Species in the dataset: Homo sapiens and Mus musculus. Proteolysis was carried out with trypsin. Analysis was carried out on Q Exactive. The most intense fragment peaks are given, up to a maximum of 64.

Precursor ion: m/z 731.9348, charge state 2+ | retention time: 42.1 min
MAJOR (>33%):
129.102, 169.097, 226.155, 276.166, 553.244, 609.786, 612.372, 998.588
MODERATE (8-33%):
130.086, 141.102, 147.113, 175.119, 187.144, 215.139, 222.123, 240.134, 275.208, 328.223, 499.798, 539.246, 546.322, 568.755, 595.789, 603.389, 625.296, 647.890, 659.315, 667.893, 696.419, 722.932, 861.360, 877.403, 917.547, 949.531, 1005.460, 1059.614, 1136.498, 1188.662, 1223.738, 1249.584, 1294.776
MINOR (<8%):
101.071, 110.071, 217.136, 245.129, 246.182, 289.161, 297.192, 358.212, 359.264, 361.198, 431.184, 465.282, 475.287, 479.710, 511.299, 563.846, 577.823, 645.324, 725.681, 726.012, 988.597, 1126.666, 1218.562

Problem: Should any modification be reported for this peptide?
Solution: No, none.

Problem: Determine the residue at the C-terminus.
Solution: Lysine, symbol K.

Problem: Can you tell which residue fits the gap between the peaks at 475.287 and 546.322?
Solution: The interval measures 71.035 and matches alanine (A), residue mass 71.037.

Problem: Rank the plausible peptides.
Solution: APAPKPELIAAEKK 0.99

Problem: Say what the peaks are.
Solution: y1-18 (129.10), y1-17 (130.09), a2 (141.10), y1 (147.11), b2 (169.10), b3-18 (222.12), internal PK (226.16), b3 (240.13), y2 (275.21), internal APK (297.19), b5 (465.28), y4 (475.29), y9^2 (499.80), y5 (546.32), y10^2 (563.85), y11^2 (612.37), y12^2 (647.89), y13^2 (696.42), precursor-18^2 (722.93), b9 (917.55), y9 (998.59), b11 (1059.61), b12 (1188.66), y11 (1223.74), y12 (1294.78)

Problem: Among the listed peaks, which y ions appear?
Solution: y1, y2, y4, y5, y9, y10, y11, y12 and y13.

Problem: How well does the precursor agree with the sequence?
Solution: Using the theoretical m/z of 731.9350, one obtains an error of -0.3 ppm.